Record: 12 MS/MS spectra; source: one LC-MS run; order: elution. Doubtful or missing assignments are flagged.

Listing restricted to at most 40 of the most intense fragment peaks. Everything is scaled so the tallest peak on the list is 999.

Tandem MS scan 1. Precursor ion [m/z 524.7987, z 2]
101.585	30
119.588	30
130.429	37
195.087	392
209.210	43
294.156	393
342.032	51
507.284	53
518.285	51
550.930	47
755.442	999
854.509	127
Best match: GHVPLSPSVR (possible)
Neutral mass: 1047.583 Da
Fragment ions:
195.087: b2
294.156: b3
755.442: y7
854.509: y8

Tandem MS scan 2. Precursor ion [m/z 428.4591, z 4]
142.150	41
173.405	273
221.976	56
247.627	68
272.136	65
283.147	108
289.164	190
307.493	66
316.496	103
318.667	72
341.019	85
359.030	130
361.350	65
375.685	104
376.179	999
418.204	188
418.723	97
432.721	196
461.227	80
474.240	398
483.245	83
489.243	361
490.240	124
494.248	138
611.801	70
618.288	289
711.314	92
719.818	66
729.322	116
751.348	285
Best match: AREHAAN(deam)LTQQ(deam)AENR (probable)
Modified residues: deamidation on N7 and deamidation on Q11; Monoisotopic mass: 1709.8081 Da; Intensity explained: 72%; Bonds covered: 10 of 14; Protein's organism: Ferrimicrobium acidiphilum; Neutral mass: 1709.807 Da
Fragment ions:
247.627: b4^2+
272.136: y2-NH3
283.147: b5^2+
289.164: y2
318.667: b6^2+
376.179: b7^2+
418.204: y3
432.721: b8^2+
474.240: b9-H2O^2+
483.245: b9^2+
489.243: y4
494.248: b4
611.801: b11^2+
618.288: y5
729.322: y6-NH3
751.348: b7

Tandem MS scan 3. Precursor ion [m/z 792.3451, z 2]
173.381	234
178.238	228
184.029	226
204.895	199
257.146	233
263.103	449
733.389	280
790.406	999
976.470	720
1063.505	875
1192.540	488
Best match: FDEESGEGGTTAIDR (probable)
Modified residues: none; Monoisotopic mass: 1582.6747 Da; Intensity explained: 77%; Bonds covered: 6 of 14; Protein's organism: Ferrimicrobium acidiphilum; Neutral mass: 1582.676 Da; Cleavage: one end was not made by the enzyme
Fragment ions:
263.103: b2
733.389: y7
790.406: y8
976.470: y10
1063.505: y11
1192.540: y12

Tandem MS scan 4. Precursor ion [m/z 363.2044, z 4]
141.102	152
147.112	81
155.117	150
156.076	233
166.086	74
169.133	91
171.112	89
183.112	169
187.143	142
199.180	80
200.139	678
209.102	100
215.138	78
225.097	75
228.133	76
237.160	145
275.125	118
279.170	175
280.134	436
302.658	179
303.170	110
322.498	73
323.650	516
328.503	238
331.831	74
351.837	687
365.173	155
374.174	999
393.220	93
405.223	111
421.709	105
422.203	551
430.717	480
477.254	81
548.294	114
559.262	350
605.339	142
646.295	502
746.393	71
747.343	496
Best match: VPVAHLSPTALAHH (likely)
Neutral mass: 1448.788 Da
Fragment ions:
156.076: y1
169.133: a2
275.125: y2-H2O
477.254: y4
548.294: y5
746.393: y7

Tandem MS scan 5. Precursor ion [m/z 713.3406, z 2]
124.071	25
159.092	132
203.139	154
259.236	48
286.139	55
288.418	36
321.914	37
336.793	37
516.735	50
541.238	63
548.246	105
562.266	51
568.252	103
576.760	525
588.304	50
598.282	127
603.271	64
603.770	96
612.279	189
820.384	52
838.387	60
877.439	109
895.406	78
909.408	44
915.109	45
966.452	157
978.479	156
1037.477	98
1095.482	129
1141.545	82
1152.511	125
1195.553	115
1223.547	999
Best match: WAAAHQ(deam)TAQEGAIA (likely)
Neutral mass: 1424.667 Da
Fragment ions:
159.092: imm. W
203.139: y2
548.246: b10^2+
568.252: b11-NH3^2+
576.760: b11^2+
588.304: y6
603.271: b12-H2O^2+
603.770: b12-NH3^2+
612.279: b12^2+
820.384: b8-H2O
838.387: b8
966.452: b9
1095.482: b10
1152.511: b11
1195.553: a12
1223.547: b12

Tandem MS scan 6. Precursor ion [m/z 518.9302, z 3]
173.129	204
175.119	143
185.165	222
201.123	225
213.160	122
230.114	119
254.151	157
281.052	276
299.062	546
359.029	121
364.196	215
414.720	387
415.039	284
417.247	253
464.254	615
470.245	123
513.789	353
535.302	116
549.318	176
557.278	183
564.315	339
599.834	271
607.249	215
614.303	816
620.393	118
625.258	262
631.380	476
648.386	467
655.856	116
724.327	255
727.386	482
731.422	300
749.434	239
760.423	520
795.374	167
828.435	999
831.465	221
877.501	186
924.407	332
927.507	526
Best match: EEHTQVAELTIER (confident)
Modified residues: none; Monoisotopic mass: 1553.7686 Da; Intensity explained: 23%; Bonds covered: 6 of 12; Protein's organism: Ferrimicrobium acidiphilum; Neutral mass: 1553.769 Da; Cleavage: one end was not made by the enzyme
Fragment ions:
175.119: y1
417.247: y3
607.249: b5-H2O
625.258: b5
631.380: y5
724.327: b6
760.423: y6
795.374: b7
831.465: y7
924.407: b8

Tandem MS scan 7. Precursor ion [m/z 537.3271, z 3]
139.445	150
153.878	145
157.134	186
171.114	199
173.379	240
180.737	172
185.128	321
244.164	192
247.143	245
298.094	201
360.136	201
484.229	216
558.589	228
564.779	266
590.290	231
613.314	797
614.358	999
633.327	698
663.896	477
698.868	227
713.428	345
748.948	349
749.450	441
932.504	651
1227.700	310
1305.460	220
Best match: IAVVPTAKW(ox)IASLPK (unlikely); else IAVVP(ox)TAKWIASLPK (unlikely)
Neutral mass: 1608.959 Da
Fragment ions (top candidate):
157.134: a2
185.128: b2
244.164: y2
614.358: y11^2+
663.896: y12^2+
713.428: y13^2+
748.948: y14^2+
749.450: y14^2+ isotope
1227.700: y11

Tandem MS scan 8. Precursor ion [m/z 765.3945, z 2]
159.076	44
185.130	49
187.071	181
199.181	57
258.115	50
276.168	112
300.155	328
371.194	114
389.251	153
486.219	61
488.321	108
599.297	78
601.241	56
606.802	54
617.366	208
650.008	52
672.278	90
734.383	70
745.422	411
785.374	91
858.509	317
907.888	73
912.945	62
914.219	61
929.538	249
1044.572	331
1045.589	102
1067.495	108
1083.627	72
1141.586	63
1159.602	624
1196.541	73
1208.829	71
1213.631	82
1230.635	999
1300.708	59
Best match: DAIADN(deam)ALQQ(deam)VLTR (probable)
Modified residues: deamidation on N6 and deamidation on Q10; Monoisotopic mass: 1528.7733 Da; Intensity explained: 80%; Bonds covered: 11 of 13; Protein's organism: Ferrimicrobium acidiphilum; Neutral mass: 1528.774 Da
Fragment ions:
159.076: a2
185.130: int(AI)
187.071: b2
276.168: y2
300.155: b3
371.194: b4
389.251: y3
486.219: b5
488.321: y4
601.241: b6
617.366: y5
672.278: b7
745.422: y6
785.374: b8
858.509: y7
929.538: y8
1044.572: y9
1141.586: y10-H2O
1159.602: y10
1230.635: y11

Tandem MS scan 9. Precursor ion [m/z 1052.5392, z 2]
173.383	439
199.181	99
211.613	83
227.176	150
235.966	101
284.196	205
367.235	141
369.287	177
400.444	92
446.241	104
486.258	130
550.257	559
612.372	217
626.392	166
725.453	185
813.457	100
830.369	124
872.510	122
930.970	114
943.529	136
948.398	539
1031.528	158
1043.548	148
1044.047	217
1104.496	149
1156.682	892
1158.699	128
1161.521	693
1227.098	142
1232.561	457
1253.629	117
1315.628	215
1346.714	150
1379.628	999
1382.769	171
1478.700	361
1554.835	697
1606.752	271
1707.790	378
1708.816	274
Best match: LLGLTQVFAGRPEGDPM(ox)SSL (confident)
Modified residues: oxidation on M17; Monoisotopic mass: 2103.0670 Da; Intensity explained: 75%; Bonds covered: 12 of 19; Protein's organism: Ferrimicrobium acidiphilum; Neutral mass: 2103.064 Da; Cleavage: one end was not made by the enzyme
Fragment ions:
199.181: a2
227.176: b2
284.196: b3
446.241: int(QVFA)
486.258: y5-CH4SO
550.257: y5
626.392: b6
725.453: b7
872.510: b8
948.398: y9
1043.548: parent-H2O^2+
1044.047: parent-NH3^2+
1104.496: y10
1156.682: b11
1161.521: y11
1232.561: y12
1315.628: y13-CH4SO
1379.628: y13
1382.769: b13
1478.700: y14
1554.835: b15
1606.752: y15
1707.790: y16

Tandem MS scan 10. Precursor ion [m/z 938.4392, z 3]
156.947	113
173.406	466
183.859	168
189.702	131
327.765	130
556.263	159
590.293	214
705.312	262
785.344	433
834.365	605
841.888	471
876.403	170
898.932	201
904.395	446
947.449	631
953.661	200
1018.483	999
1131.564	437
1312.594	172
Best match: EHFAAYGQPYFEELIALEDAQSQ(deam)R (possible); else EHFAAYGQPYFEELIALEDAQ(deam)SQR (possible)
Protein's organism: Ferrimicrobium acidiphilum; Neutral mass: 2812.296 Da
Fragment ions (top candidate):
556.263: b5
590.293: y5
705.312: y6
785.344: b13^2+
834.365: y7
841.888: b14^2+
876.403: a8
904.395: b8
947.449: y8
1018.483: y9
1131.564: y10

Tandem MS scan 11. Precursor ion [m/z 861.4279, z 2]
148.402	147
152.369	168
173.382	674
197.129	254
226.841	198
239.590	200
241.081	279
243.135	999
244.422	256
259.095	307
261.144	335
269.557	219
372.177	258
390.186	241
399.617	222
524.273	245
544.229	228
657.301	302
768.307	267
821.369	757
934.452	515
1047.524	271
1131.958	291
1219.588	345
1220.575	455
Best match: ITQYADELLDGLEEL (probable)
Modified residues: none; Monoisotopic mass: 1720.8407 Da; Intensity explained: 58%; Bonds covered: 6 of 14; Protein's organism: Ferrimicrobium acidiphilum; Neutral mass: 1720.841 Da; Cleavage: one end was not made by the enzyme
Fragment ions:
197.129: b2-H2O
241.081: int(EE-H2O)
243.135: y2-H2O
259.095: int(EE)
261.144: y2
372.177: y3-H2O
390.186: y3
657.301: y6-H2O
821.369: b7
934.452: b8
1047.524: b9
1219.588: b11

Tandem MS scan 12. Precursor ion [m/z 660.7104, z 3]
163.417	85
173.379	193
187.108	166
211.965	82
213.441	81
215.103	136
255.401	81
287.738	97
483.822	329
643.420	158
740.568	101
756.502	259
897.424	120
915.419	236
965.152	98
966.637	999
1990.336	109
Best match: DVVEAGSWAVPIILELIR (probable)
Modified residues: none; Monoisotopic mass: 1979.1092 Da; Intensity explained: 69%; Bonds covered: 5 of 17; Protein's organism: Ferrimicrobium acidiphilum; Neutral mass: 1979.109 Da; Cleavage: one end was not made by the enzyme
Fragment ions:
187.108: a2
215.103: b2
483.822: y8^2+
643.420: y5
756.502: y6
915.419: b9
966.637: y8

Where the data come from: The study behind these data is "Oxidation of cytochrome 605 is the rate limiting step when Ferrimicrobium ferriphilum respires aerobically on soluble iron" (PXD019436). The biological source of the sample is Ferrimicrobium acidiphilum DSM 19497. Sample conditions: strain: DSM 19497; material: cells. The digest was prepared with trypsin. Instrument and fragmentation method: Orbitrap Fusion, HCD.